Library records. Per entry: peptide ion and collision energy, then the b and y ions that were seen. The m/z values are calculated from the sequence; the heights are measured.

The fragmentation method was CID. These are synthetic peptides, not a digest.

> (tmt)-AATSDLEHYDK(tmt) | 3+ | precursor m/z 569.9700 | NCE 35
188.642=1 y1 2+; 301.207=8 b1;
372.244=1 b2; 376.276=30 y1;
396.216=55 y4 2+; 460.737=4 y5 2+;
473.292=7 b3; 491.303=72 y2;
517.279=48 y6 2+; 527.772=100 b8 2+;
560.324=30 b4; 609.304=31 b9 2+;
618.309=6 y8 2+; 654.366=83 y3;
666.817=24 b10 2+; 668.833=9 y9 2+;
675.351=56 b5; 704.351=3 y10 2+;
788.435=12 b6; 791.425=11 y4;
917.478=59 b7

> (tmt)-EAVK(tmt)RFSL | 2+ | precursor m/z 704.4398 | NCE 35
359.213=14 b1; 430.250=12 b2;
443.792=6 b4 2+; 489.819=4 y6 2+;
522.303=45 y4; 525.337=100 y7 2+;
529.318=8 b3; 595.377=19 b6 2+;
638.893=61 b7 2+; 879.561=11 y5;
886.576=6 b4; 978.630=7 y6;
1049.667=26 y7

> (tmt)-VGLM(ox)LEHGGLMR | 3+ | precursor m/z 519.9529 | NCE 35
175.119=1 y1; 335.676=10 y6 2+;
456.740=1 y8 2+; 476.265=4 y4;
499.344=100 b3; 513.286=1 b7 2+;
533.286=15 y5; 541.797=2 b8 2+;
570.308=1 b9 2+; 626.850=3 b10 2+;
646.380=6 b4; 670.345=13 y6;
692.370=2 b11 2+; 759.464=3 b5;
799.388=2 y7; 888.506=5 b6

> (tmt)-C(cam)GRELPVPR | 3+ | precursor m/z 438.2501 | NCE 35
136.589=5 y2 2+; 175.119=15 y1;
186.124=3 y3 2+; 234.650=9 y4 2+;
272.172=24 y2; 291.192=2 y5 2+;
302.165=36 b3 2+; 366.687=52 b4 2+;
371.240=8 y3; 390.201=8 b1;
423.229=30 b5 2+; 433.764=5 y7 2+;
447.222=27 b2; 462.275=11 y8 2+;
468.293=98 y4; 471.755=41 b6 2+;
521.289=100 b7 2+; 569.816=36 b8 2+;
581.377=32 y5; 710.420=14 y6;
866.521=2 y7

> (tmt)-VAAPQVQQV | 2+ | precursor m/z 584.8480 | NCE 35
246.145=20 y2; 329.239=5 b1;
374.203=20 y3; 400.276=12 b2;
471.313=88 b3; 473.272=12 y4;
568.366=5 b4; 696.424=49 b5;
698.383=51 y6; 769.420=14 y7;
795.493=100 b6; 840.457=3 y8;
923.551=73 b7

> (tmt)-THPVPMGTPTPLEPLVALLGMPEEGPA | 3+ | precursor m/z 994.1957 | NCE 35
373.172=2 y4; 468.277=3 b2;
525.784=6 b8 2+; 565.330=3 b3;
574.310=1 b9 2+; 599.267=32 y6;
624.834=19 b10 2+; 664.398=10 b4;
673.360=1 b11 2+; 730.308=21 y7;
787.329=29 y8; 794.424=82 b13 2+;
842.950=1 b14 2+; 892.491=4 b6;
899.492=5 b15 2+; 900.413=17 y9;
949.026=26 b16 2+; 949.513=30 b7;
984.545=9 b17 2+; 1013.497=7 y10;
1041.087=31 b18 2+; 1050.560=1 b8;
1084.534=15 y11; 1097.629=65 b19 2+;
1126.140=23 b20 2+; 1147.613=1 b9;
1183.603=6 y12; 1191.660=100 b21 2+;
1248.661=2 b10; 1296.687=1 y13;
1304.708=8 b23 2+; 1325.685=2 y26 2+;
1369.229=18 b24 2+; 1393.740=21 y14;
1397.740=27 b25 2+; 1522.782=5 y15;
1732.919=9 y17; 1931.019=2 y19